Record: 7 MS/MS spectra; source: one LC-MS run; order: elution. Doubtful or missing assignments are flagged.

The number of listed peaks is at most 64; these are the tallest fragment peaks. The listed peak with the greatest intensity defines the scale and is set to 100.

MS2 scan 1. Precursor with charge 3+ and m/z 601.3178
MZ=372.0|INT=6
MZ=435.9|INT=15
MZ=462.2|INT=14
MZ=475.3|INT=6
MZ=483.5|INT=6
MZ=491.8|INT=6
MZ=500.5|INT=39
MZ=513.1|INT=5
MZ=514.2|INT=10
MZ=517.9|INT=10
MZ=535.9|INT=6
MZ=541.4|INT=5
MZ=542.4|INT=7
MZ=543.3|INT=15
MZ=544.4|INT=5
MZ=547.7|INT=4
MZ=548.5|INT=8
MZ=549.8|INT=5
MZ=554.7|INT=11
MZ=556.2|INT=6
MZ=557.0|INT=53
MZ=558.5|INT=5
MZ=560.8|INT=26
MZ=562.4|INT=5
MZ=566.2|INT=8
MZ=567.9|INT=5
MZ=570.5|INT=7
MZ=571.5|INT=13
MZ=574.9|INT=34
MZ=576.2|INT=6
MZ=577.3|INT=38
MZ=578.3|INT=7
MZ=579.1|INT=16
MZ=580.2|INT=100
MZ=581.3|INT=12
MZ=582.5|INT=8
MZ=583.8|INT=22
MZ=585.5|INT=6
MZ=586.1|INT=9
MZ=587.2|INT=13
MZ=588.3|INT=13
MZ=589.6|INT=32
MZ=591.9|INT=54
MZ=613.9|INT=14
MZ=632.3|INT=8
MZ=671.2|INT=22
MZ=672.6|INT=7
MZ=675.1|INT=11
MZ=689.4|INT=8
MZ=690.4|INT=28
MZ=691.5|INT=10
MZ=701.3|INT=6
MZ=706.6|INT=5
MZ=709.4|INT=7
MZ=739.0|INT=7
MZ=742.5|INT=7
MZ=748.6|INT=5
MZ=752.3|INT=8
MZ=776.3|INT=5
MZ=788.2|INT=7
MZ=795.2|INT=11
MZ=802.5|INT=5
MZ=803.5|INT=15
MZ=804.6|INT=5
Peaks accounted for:
mz,ion
462.2,y4+
577.3,y5+
690.4,y6+
803.5,y7+
542.4,b4+
435.9,b7++
500.5,b8++
557.0,b9++
671.2,b11++
578.3,y5+ isotope
691.5,y6+ isotope
804.6,y7+ isotope
First choice: [Carbamidomethyl]-SRKIAEQELLDASER
Probability: 30%
Alternative assignments: SRK[Carbamidomethyl]IAEQELLDASER 30%; SRKIAE[Carbamidomethyl]QELLDASER 10%
Same sequence; the site is what is uncertain.
Neutral mass: 1800.932 Da

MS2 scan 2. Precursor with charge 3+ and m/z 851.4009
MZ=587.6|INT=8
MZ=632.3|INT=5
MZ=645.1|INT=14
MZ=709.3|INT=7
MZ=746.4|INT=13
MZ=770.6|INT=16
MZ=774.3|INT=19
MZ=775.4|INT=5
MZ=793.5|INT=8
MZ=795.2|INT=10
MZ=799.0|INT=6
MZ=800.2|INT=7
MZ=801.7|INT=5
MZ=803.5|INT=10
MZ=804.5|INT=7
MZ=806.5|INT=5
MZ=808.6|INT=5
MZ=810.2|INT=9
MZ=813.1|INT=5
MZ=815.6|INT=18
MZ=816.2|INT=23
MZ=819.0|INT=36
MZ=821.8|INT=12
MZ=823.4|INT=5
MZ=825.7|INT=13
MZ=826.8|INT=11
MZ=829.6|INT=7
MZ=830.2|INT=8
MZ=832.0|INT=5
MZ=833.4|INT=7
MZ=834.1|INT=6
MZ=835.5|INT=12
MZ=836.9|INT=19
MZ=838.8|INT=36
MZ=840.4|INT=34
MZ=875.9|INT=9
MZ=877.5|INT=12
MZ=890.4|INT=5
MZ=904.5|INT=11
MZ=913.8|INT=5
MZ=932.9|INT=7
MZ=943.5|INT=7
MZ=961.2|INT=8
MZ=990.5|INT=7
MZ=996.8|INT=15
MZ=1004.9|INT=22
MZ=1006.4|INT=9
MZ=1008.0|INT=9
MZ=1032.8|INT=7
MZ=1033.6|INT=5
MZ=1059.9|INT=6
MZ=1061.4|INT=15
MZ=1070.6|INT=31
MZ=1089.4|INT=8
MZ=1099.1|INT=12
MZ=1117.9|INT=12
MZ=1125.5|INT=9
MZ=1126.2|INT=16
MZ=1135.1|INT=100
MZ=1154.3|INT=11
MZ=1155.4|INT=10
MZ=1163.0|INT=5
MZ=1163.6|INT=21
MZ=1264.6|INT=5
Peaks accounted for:
mz,ion
632.3,y6+
746.4,y7+
877.5,y8+
1006.4,y9+
1264.6,y11+
1004.9,y17++
645.1,b10++
709.3,b11++
774.3,b12++
838.8,b13++
961.2,b15++
996.8,b16++
1117.9,b18++
First choice: [Carbamidomethyl]-VKEMTERLEDEEEMNAELTAK
Probability: 25%
Alternative assignments: VKEM[Carbamidomethyl]TERLEDEEEMNAELTAK 10%; VKEMTE[Carbamidomethyl]RLEDEEEMNAELTAK 10%; VKE[Carbamidomethyl]MTERLEDEEEMNAELTAK 10%
Same sequence; the site is what is uncertain.
Neutral mass: 2551.181 Da

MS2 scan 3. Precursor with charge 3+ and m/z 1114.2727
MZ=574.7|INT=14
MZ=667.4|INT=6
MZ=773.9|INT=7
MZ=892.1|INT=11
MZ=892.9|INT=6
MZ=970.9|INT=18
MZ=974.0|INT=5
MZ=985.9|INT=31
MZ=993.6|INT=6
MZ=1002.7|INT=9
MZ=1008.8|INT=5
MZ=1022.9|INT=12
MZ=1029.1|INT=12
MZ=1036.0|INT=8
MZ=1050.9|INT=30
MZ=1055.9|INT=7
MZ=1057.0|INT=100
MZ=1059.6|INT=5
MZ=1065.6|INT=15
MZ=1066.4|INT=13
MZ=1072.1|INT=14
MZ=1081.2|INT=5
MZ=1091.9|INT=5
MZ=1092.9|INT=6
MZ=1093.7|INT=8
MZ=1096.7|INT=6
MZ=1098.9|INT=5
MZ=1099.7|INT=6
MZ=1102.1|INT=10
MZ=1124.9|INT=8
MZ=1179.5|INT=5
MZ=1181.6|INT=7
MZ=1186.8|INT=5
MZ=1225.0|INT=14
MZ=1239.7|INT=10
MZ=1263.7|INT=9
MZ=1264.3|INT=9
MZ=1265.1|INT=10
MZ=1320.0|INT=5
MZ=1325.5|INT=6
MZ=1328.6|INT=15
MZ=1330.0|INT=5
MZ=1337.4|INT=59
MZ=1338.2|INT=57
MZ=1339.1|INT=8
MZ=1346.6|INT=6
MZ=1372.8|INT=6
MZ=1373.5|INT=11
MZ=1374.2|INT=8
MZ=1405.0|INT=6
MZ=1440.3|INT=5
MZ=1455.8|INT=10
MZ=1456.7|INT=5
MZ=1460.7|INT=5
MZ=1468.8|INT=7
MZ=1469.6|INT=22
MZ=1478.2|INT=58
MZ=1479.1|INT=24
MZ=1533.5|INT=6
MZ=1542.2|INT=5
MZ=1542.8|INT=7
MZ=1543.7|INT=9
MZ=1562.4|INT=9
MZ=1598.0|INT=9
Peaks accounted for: none made
First choice: no confident match
Neutral mass: 3339.796 Da

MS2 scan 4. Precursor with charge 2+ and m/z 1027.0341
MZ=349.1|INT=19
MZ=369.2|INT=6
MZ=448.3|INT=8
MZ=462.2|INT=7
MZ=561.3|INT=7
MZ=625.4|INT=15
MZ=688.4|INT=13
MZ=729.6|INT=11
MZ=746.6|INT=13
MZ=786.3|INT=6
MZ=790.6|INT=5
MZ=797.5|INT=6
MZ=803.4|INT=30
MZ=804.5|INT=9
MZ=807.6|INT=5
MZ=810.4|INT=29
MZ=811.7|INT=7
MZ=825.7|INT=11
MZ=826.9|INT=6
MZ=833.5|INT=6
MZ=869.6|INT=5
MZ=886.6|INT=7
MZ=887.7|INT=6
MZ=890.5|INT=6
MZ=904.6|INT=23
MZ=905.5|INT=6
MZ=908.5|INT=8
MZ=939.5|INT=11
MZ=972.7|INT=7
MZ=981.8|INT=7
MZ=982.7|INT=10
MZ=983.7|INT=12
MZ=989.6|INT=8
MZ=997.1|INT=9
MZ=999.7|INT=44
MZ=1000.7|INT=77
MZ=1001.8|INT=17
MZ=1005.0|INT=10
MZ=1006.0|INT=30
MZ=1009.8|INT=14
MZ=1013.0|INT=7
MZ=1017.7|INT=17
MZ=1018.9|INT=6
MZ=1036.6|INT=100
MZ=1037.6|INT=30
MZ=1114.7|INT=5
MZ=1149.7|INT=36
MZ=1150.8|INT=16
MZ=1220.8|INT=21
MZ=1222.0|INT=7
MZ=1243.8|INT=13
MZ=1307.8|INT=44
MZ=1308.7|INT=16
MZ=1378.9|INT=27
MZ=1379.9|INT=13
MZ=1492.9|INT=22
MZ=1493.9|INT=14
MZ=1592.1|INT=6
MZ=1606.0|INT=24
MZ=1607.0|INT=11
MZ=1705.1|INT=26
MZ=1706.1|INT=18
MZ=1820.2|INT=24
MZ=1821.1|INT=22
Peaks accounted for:
mz,ion
462.2,y4+
625.4,y5+
810.4,y7+
939.5,y8+
1036.6,y9+
1149.7,y10+
1220.8,y11+
1307.8,y12+
1378.9,y13+
1492.9,y14+
1606.0,y15+
803.4,y15++
448.3,b3+
561.3,b4+
746.6,b6+
833.5,b7+
904.6,b8+
1017.7,b9+
1114.7,b10+
1243.8,b11+
1592.1,b14+
1820.2,b16+
729.6,b6-NH3+
886.6,b8-H2O+
999.7,b9-H2O+
1000.7,b9-NH3+
349.1,y3+ or b2+
1705.1,y16+ or b15+
905.5,b8+ isotope
1001.8,b9-NH3+ isotope
1018.9,b9+ isotope
1037.6,y9+ isotope
1150.8,y10+ isotope
1308.7,y12+ isotope
1379.9,y13+ isotope
1493.9,y14+ isotope
1607.0,y15+ isotope
1821.1,b16+ isotope
First choice: [Carbamidomethyl]-YKVLNASAIPEGQYIDSK
Probability: 55%
Alternative assignments: YK[Carbamidomethyl]VLNASAIPEGQYIDSK 20%
Same sequence; the site is what is uncertain.
Neutral mass: 2052.054 Da

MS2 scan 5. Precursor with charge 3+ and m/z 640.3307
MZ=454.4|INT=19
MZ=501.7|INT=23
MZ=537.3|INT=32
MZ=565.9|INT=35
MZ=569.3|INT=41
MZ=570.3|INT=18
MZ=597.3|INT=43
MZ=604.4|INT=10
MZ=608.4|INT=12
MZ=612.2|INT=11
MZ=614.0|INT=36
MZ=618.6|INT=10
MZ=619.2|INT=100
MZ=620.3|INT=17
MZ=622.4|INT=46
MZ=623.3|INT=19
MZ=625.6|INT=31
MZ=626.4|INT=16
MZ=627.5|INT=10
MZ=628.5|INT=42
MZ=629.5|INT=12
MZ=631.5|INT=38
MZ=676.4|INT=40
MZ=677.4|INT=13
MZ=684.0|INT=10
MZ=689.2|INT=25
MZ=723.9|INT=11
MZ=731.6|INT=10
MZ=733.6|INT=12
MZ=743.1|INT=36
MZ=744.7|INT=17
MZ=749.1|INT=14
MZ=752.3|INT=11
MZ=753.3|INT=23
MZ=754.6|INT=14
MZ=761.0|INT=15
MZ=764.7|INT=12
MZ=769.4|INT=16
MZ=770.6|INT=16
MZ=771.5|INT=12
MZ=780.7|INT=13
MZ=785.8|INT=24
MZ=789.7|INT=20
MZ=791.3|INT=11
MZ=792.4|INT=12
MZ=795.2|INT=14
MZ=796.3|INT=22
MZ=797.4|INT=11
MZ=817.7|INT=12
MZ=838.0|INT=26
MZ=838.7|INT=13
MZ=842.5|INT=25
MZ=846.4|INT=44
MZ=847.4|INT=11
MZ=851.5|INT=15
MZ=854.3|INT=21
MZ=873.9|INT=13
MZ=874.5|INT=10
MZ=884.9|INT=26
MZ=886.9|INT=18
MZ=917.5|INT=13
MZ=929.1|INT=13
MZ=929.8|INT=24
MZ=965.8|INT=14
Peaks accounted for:
mz,ion
676.4,y6+
789.7,y7+
846.4,y8+
917.5,y9+
761.0,y14++
537.3,b9++
565.9,b10++
622.4,b11++
744.7,b13++
795.2,b14++
851.5,b15++
677.4,y6+ isotope
847.4,y8+ isotope
First choice: [Carbamidomethyl]-VKNLTEEMAGLDETIAK
Probability: 30%
Alternative assignments: VK[Carbamidomethyl]NLTEEMAGLDETIAK 25%; VKNLTEEM[Carbamidomethyl]AGLDETIAK 10%
Same sequence; the site is what is uncertain.
Neutral mass: 1917.970 Da

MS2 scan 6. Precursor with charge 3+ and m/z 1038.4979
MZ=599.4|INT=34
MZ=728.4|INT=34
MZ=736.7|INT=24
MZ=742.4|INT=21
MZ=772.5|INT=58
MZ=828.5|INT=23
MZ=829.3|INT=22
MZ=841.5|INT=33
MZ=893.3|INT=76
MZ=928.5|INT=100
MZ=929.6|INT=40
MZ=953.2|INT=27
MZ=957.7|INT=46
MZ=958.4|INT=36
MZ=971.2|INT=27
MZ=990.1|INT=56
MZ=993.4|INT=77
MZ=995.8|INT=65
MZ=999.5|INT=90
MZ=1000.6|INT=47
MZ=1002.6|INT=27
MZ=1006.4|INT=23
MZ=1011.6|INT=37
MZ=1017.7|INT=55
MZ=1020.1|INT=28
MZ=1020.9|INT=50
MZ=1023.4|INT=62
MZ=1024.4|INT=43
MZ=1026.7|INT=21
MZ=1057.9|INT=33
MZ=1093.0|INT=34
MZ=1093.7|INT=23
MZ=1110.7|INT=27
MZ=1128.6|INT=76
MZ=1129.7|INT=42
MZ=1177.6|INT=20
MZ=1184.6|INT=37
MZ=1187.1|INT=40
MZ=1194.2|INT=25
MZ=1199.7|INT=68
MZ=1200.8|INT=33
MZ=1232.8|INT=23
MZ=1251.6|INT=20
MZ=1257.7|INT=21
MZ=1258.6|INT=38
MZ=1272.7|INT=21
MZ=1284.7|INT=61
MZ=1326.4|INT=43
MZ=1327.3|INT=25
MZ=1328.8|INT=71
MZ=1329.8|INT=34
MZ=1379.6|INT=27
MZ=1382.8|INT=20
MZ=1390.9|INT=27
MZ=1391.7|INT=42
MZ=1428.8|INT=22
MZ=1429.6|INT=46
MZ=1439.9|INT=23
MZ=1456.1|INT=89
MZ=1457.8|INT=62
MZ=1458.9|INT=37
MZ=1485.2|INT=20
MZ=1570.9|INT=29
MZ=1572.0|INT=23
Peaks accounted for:
mz,ion
599.4,y5+
728.4,y6+
841.5,y7+
999.5,y9+
1128.6,y10+
1199.7,y11+
1328.8,y12+
1457.8,y13+
1570.9,y14+
1429.6,y25++
742.4,b6+
1257.7,b10+
772.5,b13++
829.3,b14++
958.4,b16++
993.4,b17++
1258.6,b22++
1456.1,b25++
971.2,b25+++
1110.7,y10-H2O+
1177.6,y21-H2O++
928.5,y8+ or b7+
1093.7,y20++ or b19++
1000.6,y9+ isotope
1129.7,y10+ isotope
1200.8,y11+ isotope
1329.8,y12+ isotope
1458.9,y13+ isotope
1572.0,y14+ isotope
First choice: KQIDQEK[Carboxymethyl]SELQASLEEAEASLEHEEGK
Probability: 50%
Alternative assignments: KQVEQEKC[Carbamidomethyl]ELQAALEEAEASLEHEEGK with an M+1 precursor 15%; K[Carboxymethyl]QIDQEKSELQASLEEAEASLEHEEGK 10%
Neutral mass: 3112.472 Da

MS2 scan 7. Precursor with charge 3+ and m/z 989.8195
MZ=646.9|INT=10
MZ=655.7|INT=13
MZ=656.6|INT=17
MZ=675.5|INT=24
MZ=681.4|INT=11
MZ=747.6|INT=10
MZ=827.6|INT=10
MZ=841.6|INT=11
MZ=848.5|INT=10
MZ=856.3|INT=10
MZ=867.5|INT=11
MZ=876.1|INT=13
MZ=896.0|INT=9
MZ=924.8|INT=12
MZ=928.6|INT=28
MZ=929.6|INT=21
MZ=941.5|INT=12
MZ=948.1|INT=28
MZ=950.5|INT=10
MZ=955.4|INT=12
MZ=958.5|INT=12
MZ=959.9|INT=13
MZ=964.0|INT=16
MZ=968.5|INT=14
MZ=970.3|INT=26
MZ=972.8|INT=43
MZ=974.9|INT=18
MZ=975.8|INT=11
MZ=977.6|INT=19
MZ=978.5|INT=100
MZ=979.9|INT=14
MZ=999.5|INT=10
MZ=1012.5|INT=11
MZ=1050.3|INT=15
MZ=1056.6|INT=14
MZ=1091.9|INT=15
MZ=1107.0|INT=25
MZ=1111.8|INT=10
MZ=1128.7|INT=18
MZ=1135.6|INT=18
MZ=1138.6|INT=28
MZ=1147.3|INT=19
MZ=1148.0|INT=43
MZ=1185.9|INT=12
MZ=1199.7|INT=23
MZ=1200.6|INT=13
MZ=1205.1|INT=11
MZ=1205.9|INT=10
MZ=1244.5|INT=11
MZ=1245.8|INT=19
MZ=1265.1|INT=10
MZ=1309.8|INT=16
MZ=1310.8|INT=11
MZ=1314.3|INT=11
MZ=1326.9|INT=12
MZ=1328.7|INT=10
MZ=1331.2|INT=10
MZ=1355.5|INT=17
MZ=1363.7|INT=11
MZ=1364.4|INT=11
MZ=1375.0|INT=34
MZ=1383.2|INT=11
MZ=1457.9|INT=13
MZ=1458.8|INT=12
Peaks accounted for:
mz,ion
841.6,y7+
928.6,y8+
999.5,y9+
1128.7,y10+
1199.7,y11+
1328.7,y12+
1457.9,y13+
1050.3,y19++
1107.0,y20++
1363.7,y24++
1326.9,b11+
1111.8,b9+ or b20-H2O++
929.6,y8+ isotope
1200.6,y11+ isotope
1458.8,y13+ isotope
First choice: QLEAEK[Carbamidomethyl]LELQSALEEAEASLEHEEGK
Probability: 20%
Alternative assignments: [Carbamidomethyl]-QLEAEKLELQSALEEAEASLEHEEGK 15%; QLEAEKLELQSALE[Carbamidomethyl]EAEASLEHEEGK 10%; QLEAEKLE[Carbamidomethyl]LQSALEEAEASLEHEEGK 5%
Same sequence; the site is what is uncertain.
Neutral mass: 2966.437 Da

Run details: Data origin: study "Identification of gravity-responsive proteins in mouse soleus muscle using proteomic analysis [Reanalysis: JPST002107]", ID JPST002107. Species of origin: Mus musculus. enzyme=trypsin. The instrument was LTQ Orbitrap Elite, and the fragmentation method was CID. Low-resolution MS/MS; allow 0.5 m/z on fragment masses.